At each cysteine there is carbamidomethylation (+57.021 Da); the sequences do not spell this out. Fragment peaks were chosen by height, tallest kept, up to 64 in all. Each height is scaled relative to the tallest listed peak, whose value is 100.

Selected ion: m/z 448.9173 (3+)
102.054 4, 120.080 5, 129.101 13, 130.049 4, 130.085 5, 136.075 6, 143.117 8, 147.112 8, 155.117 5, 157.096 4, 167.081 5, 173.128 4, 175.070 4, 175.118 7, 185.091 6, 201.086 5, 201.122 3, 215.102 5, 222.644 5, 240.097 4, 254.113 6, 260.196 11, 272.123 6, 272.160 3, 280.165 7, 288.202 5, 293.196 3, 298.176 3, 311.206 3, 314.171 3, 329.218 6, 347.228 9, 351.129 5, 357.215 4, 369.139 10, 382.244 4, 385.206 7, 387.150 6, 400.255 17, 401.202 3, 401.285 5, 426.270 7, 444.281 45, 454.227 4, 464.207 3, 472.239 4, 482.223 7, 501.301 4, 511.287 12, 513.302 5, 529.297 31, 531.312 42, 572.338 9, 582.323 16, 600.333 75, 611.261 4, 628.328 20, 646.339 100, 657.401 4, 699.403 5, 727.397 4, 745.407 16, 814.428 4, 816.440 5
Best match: KSLAEAVDSPSLK
Estimated probability: 0.99
Chemical formula: C58H101N15O21
Mass error: +0.3 ppm
Matched intensity: 85%
Marked peaks: 646.34 -> y6; 600.33 -> b6; 444.28 -> y4; 531.31 -> y5; 529.30 -> b5; 628.33 -> y6-H2O; 400.26 -> b4; 582.32 -> b6-H2O; 745.41 -> y7; 129.10 -> y1-H2O; 511.29 -> b5-H2O; 260.20 -> y2; 572.34 -> a6; 347.23 -> y3; 147.11 -> y1; 280.17 -> PSL-H2O internal; 385.21 -> LAEA internal; 426.27 -> y4-H2O; 185.09 -> SP internal; 329.22 -> b3; 387.15 -> DSPS internal; 254.11 -> AEA-H2O internal; 272.12 -> AEA internal; 513.30 -> y5-H2O; 222.64 -> y4 2+; 130.09 -> y1-NH3; 201.09 -> AE internal; 167.08 -> SP-H2O internal; 816.44 -> y8; 215.10 -> VD internal; 699.40 -> b7; 814.43 -> b8; 102.05 -> immonium E; 173.13 -> SL-CO internal; 382.24 -> b4-H2O; 501.30 -> a5; 727.40 -> y7-H2O; 157.10 -> SP-CO internal; 401.20 -> SLAE internal; 272.16 -> SLA internal; 314.17 -> LAE internal; 298.18 -> PSL internal; 201.12 -> SL internal; 311.21 -> b3-H2O

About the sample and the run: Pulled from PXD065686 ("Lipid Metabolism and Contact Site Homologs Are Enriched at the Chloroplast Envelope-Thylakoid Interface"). Sample: Lathyrus oleraceus. The sample: material: chloroplast membrane fraction; extract: sucrose gradient membrane fraction, in-gel tryptic digest. Protease used: trypsin. Acquisition was done on Orbitrap Eclipse.